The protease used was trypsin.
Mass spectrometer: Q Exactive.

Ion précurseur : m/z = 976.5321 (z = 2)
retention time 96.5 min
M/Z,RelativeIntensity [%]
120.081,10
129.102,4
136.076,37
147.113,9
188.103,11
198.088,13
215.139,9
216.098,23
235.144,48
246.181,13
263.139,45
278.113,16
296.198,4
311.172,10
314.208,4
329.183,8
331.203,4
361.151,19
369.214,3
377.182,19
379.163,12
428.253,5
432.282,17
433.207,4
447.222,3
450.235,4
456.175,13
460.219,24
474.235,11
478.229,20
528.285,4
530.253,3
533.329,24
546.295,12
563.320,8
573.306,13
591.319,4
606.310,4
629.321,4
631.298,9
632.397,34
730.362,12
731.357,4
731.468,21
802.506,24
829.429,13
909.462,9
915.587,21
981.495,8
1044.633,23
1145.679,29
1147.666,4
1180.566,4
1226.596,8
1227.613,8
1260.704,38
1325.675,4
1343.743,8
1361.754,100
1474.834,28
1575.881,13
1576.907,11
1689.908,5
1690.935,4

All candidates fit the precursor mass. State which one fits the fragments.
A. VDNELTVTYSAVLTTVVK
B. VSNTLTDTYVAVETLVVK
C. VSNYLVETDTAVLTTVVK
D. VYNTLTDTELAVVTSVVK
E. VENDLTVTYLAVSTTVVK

D: VYNTLTDTELAVVTSVVK.

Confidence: 0.99
Identified fragments:
  129.102 y1-H2O
  136.076 imm(Y)
  147.113 y1
  188.103 int. NT-CO
  198.088 int. NT-H2O
  215.139 int. TL
  216.098 int. NT
  235.144 a2
  246.181 y2
  263.139 b2
  278.113 int. YN
  311.172 int. NTL-H2O
  329.183 int. NTL
  361.151 int. YNT-H2O
  377.182 b3
  379.163 int. YNT
  432.282 y4
  450.235 a4
  460.219 b4-H2O
  478.229 b4
  533.329 y5
  563.320 a5
  573.306 b5-H2O
  591.319 b5
  632.397 y6
  731.468 y7
  802.506 y8
  915.587 y9
  1044.633 y10
  1145.679 y11
  1260.704 y12
  1343.743 y13-H2O
  1361.754 y13
  1474.834 y14
  1575.881 y15